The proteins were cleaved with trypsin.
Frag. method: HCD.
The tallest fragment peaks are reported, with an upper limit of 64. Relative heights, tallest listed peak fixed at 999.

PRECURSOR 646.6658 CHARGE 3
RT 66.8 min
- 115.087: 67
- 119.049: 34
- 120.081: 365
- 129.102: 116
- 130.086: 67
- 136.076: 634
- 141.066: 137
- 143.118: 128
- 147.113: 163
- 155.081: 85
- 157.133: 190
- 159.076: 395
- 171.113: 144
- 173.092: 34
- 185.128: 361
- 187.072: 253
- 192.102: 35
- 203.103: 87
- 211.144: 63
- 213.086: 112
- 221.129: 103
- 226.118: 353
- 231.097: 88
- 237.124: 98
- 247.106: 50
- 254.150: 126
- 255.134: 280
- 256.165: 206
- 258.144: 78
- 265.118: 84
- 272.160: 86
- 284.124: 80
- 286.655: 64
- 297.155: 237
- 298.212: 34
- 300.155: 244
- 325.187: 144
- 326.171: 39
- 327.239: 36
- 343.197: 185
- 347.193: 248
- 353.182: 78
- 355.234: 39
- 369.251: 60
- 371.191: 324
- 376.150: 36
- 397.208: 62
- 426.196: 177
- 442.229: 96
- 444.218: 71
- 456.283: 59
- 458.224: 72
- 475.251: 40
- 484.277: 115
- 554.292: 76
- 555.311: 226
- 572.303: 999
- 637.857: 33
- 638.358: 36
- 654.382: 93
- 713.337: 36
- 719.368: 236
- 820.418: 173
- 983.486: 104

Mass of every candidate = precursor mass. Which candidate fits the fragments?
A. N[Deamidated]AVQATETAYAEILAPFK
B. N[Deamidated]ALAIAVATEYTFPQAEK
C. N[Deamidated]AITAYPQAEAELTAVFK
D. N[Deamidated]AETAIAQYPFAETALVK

Candidate B. Matches among the b and y ions: 2 for A, 14 for B, 3 for C and 2 for D.

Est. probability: 98%
Fragment matches:
120.081 → imm. F
129.102 → y(1)-H2O
130.086 → y(1)-NH3
136.076 → imm. Y
143.118 → int(AV-CO)
147.113 → y(1)
155.081 → int(AT-H2O)
157.133 → int(AL-CO)
159.076 → a(2)
171.113 → int(AV)
173.092 → int(AT)
185.128 → int(AL)
187.072 → b(2)
203.103 → int(TE-CO)
213.086 → int(TE-H2O)
226.118 → int(PQ)
231.097 → int(TE)
237.124 → int(YT-CO)
247.106 → int(YT-H2O)
256.165 → int(ALA)
258.144 → y(2)-H2O
265.118 → int(YT)
272.160 → a(3)
286.655 → y(5)(2+)
297.155 → int(PQA)
298.212 → int(LAI)
300.155 → b(3)
343.197 → a(4)
347.193 → y(3)
353.182 → b(4)-H2O
355.234 → int(AIAV)
369.251 → int(ALAI)
371.191 → b(4)
426.196 → int(PQAE)
456.283 → a(5)
458.224 → y(4)-NH3
475.251 → y(4)
484.277 → b(5)
554.292 → y(5)-H2O
555.311 → b(6)
572.303 → y(5)
654.382 → b(7)
719.368 → y(6)
820.418 → y(7)
983.486 → y(8)